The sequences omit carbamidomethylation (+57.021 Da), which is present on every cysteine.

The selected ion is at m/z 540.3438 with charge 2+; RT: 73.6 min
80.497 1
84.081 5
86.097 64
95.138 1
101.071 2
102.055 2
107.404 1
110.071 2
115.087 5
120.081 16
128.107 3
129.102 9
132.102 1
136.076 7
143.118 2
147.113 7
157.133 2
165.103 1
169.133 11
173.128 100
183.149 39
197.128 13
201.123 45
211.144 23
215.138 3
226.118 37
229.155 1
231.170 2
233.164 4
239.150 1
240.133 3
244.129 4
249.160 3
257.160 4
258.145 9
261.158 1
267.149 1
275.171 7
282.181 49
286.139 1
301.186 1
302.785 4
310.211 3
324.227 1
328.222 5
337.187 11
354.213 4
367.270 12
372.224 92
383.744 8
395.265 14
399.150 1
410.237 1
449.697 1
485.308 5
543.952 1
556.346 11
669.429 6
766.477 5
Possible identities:
- SILPIAIPQK - secure, 99%
Modifications: none
Formula: C51H90N12O13
Error: -1.8 ppm
Backbone bonds with an ion: 8 of 9
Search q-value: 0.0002
From protein: Maintenance of telomere capping protein 1 (MTC1, P47018)
Location: 351-360
Protein's organism: Saccharomyces cerevisiae
Precursor neutral mass: 1078.673 Da
Order not fixed by the main ion series: S1-I2
Annotated peaks:
ion	m/z
y1	147.11
y2	275.17
y3	372.22
y4	485.31
y5	556.35
y6	669.43
y7	766.48
y7++	383.74
b2	201.12
y1-H2O	129.10
y2-H2O	257.16
y2-NH3	258.15
y3-H2O	354.21
a2	173.13
int(LP-CO)	183.15
int(LP)	211.14
int(PQ)	226.12
int(PIA)	282.18
int(ILP)	324.23
int(LPIA)	395.27
int(AIPQ)	410.24
imm K-NH3	84.08
imm L/I	86.10
imm Q	101.07

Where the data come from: Sample organism: Saccharomyces cerevisiae. Conditions of this sample: medium: YPD. The peptides come from proteins digested with trypsin. The data come from Q Exactive HF.